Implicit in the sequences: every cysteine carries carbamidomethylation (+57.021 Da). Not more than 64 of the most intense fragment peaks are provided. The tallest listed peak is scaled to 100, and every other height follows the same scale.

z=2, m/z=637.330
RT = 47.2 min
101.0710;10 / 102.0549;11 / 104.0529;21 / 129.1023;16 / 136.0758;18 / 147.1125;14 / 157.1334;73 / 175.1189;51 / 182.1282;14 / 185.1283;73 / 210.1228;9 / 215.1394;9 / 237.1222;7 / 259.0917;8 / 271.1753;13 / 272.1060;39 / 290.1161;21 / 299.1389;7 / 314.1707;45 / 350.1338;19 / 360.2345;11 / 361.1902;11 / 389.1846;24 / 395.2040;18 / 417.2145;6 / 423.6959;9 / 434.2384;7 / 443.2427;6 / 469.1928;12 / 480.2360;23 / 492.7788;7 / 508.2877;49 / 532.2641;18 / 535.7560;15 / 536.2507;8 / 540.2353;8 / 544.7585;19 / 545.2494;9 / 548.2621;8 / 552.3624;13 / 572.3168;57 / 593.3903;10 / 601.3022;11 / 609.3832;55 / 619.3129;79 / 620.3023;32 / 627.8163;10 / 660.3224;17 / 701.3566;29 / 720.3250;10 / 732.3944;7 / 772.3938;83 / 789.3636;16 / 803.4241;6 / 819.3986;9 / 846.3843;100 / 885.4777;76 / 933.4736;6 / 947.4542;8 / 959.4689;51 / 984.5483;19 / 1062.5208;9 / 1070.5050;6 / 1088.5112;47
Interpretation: GTMVLAEPDGRK (prob. 0.99)
Mods: none; Elemental formula: C53H92N16O18S; Calculated mass: 1272.6496 Da; Bond coverage: 7 of 11; Precursor neutral mass: 1272.645 Da
Assigned peaks: 147.1125: y1; 360.2345: y3; 572.3168: y5; 701.3566: y6; 772.3938: y7; 885.4777: y8; 443.2427: y8^2; 984.5483: y9; 492.7788: y9^2; 290.1161: b3; 389.1846: b4; 129.1023: y1-H2O; 434.2384: y8-H2O^2; 272.1060: b3-H2O; 361.1902: a4; 314.1707: int(LAE); 102.0549: imm(E); 104.0529: imm(M)

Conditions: The peptides come from proteins digested with trypsin. For these measurements the instrument was Orbitrap Exploris 480 and fragmentation was done by HCD.